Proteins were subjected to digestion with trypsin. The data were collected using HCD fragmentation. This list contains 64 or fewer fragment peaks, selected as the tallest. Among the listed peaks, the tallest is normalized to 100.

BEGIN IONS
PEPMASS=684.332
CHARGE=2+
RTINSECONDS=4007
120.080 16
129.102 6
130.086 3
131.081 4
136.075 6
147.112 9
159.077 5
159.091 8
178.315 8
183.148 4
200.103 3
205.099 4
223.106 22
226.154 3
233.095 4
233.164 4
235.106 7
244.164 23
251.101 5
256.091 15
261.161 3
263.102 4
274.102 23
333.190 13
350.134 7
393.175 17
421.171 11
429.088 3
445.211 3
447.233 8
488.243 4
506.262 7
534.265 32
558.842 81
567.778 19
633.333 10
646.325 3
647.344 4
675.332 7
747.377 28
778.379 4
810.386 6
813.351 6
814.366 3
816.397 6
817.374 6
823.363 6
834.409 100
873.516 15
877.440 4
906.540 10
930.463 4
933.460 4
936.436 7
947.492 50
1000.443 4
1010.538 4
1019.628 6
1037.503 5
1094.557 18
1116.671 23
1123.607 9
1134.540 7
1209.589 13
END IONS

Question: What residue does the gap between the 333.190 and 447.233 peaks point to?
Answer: Peak-to-peak difference 114.043; matches asparagine (N), residue mass 114.043.

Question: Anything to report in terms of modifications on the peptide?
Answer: The answer is no.

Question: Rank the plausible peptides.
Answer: ASDFLSNVSNWK
Conf.: 99%
Other possibilities: none

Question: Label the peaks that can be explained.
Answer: y1+ at 147.112 | y2+ at 333.190 | y3+ at 447.233 | y5+ at 633.333 | y6+ at 747.377 | y8+ at 947.492 | y9+ at 1094.557 | y10+ at 1209.589 | b2+ at 159.077 | b3+ at 274.102 | b4+ at 421.171 | b5+ at 534.265 | b8+ at 834.409 | y1-H2O+ at 129.102 | y1-NH3+ at 130.086 | y8-NH3+ at 930.463 | b3-H2O+ at 256.091 | b8-H2O+ at 816.397 | b8-NH3+ at 817.374 | a2+ at 131.081 | a4+ at 393.175 | a5+ at 506.262 | parent-H2O++ at 675.332 | FL-CO internal at 233.164 | DF-CO internal at 235.106 | FL internal at 261.161 | DF internal at 263.102 | SDF internal at 350.134 | imm F at 120.080 | imm W at 159.091

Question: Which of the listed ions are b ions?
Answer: b2, b3, b4, b5 and b8.

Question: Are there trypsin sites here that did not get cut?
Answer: Missed sites: 0.

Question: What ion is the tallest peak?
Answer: m/z 834.409 = b8+; the first 8 residues (ASDFLSNV), charge 1+.

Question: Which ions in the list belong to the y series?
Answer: y1, y2, y3, y5, y6, y8, y9 and y10.